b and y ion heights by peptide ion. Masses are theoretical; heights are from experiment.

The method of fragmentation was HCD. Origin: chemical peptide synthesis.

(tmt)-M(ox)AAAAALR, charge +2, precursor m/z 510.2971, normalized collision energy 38
175.12 999 y1
288.20 30 y2
359.24 20 y3
377.21 60 b1
430.28 20 y4
448.24 20 b2
501.31 80 y5
519.28 30 b3
572.35 150 y6
590.32 100 b4
643.39 420 y7
661.35 150 b5
732.39 170 b6
845.48 30 b7

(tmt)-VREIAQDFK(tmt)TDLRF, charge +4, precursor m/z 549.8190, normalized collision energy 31
435.27 400 y3
521.30 150 b7 2+
578.34 100 y7 2+
588.00 999 b11 3+

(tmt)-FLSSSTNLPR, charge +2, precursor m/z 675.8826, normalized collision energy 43
175.12 457 y1
272.17 795 y2
377.24 999 b1
385.26 180 y3
490.32 481 b2
499.30 120 y4
577.35 385 b3
600.35 96 y5
664.39 301 b4
687.38 84 y6
751.42 313 b5
774.41 108 y7
852.47 313 b6
861.44 277 y8
966.51 481 b7
974.53 277 y9
1079.59 48 b8
1176.65 84 b9

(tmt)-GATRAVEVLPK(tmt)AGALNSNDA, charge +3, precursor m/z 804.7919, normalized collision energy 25
205.08 71 y2
308.19 71 b4 2+
319.12 143 y3
343.71 71 b5 2+
393.25 143 b6 2+
406.16 71 y4
457.77 500 b7 2+
507.30 286 b8 2+
520.20 71 y5
563.84 999 b9 2+
633.28 71 y6
643.85 214 y11 2+
700.39 143 y12 2+
826.52 286 b12 2+
832.38 71 y9
855.03 143 b13 2+
890.55 286 b14 2+
947.09 357 b15 2+
1004.11 286 b16 2+
1047.63 143 b17 2+
1126.68 143 b9
1286.69 286 y11

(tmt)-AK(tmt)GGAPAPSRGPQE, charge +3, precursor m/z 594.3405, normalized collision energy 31
148.06 40 y1
301.21 80 b1
329.74 90 b2 2+
358.25 30 b3 2+
373.17 60 y3
385.69 90 y7 2+
386.76 200 b4 2+
422.28 999 b5 2+
430.19 60 y4
469.74 100 y9 2+
470.80 70 b6 2+
506.32 619 b7 2+
598.36 140 b9 2+
676.41 90 b10 2+
740.91 110 y13 2+
770.38 290 y7
841.42 60 y8
843.55 120 b5
938.47 310 y9
1123.55 30 y12